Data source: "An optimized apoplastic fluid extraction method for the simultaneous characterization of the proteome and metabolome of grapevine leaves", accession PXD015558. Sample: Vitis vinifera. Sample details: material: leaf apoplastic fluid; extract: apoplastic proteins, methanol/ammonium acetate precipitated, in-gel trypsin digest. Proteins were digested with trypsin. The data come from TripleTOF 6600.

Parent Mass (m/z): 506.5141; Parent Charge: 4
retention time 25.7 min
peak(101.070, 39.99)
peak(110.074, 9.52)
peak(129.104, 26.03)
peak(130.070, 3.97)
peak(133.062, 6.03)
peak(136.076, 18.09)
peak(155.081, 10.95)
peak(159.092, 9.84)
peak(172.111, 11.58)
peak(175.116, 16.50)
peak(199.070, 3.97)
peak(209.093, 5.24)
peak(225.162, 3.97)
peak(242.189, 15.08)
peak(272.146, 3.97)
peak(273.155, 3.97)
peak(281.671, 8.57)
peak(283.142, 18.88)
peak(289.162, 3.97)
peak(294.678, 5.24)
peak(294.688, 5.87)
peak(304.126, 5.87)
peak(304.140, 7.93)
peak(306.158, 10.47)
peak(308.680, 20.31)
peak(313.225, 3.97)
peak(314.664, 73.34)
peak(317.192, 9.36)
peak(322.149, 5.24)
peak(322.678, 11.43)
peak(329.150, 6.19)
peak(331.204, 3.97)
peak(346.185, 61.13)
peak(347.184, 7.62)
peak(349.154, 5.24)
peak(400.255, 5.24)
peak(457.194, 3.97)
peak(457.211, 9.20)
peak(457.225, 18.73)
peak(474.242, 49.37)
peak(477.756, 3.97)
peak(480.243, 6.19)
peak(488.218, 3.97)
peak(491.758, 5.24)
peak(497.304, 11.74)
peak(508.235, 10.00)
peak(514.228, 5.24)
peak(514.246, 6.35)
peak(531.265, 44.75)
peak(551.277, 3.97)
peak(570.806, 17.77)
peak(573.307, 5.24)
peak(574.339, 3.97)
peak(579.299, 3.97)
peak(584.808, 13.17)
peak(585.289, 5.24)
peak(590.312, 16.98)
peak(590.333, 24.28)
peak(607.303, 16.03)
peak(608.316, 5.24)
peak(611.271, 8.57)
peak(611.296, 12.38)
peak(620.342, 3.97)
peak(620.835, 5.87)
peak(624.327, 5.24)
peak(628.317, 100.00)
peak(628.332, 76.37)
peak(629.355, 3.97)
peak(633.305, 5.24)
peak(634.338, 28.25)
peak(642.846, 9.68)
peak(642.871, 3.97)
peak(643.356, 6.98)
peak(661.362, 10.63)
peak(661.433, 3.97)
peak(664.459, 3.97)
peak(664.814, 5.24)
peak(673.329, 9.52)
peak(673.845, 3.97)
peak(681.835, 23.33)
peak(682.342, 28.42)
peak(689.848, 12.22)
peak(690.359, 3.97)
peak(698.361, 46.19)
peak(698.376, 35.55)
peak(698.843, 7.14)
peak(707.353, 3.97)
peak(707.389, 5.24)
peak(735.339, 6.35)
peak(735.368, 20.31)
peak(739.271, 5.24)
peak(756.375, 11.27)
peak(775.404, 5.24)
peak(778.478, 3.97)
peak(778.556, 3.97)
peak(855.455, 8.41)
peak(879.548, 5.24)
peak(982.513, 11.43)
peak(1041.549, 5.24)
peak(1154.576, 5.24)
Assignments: y1 +R 175.116, y2 +N 289.162, y3 +G 346.185, y4 +Q 474.242, y5 +G 531.265, y6 +P 628.317, y6 2+ 314.664, y7 +Q 756.375, y8 +V 855.455, y9 +W 1041.549, y11 2+ +SH 633.305, y12 2+ +P 681.835, b2 +LK 242.189, b3 +A 313.225, b5 +NY 590.333, b6 +A 661.362, b9 +PSH 982.513, b9 2+ 491.758, b10 2+ +W 584.808, b11 2+ +V 634.338, b12 2+ +Q 698.361, b14 2+ +PG 775.404, y3-NH3 329.150, y4-NH3 457.211, y5-NH3 514.228, y6-NH3 611.296, y6-NH3 2+ 306.158, y12-NH3 2+ 673.329, b2-NH3 225.162, b5-NH3 573.307, b6-H2O 643.356, b6-NH3 2+ 322.678, b12-NH3 2+ 689.848, int PG 155.081, int QPG 283.142, int PSH-H2O 304.140, int PSH 322.149, int ANY 349.154, int PSHW 508.235, int HWVQ 551.277, int PSHWV 607.303, int PSHWVQ 735.368, imm(Q) 101.070, imm(H) 110.074, imm(Y) 136.076, imm(W) 159.092, y3 isotope 347.184, int PSHWV isotope 608.316, y12 2+ isotope 682.342, b12-NH3 2+ isotope 690.359
Leading candidate: LKANYAPSHWVQPGQGNR, 0.99
Modifications: none | Elemental formula: C90H135N29O25 | Share of listed intensity explained: 66% | Cleavages seen: 14 of 17 | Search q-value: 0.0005 | Neutral mass: 2022.027 Da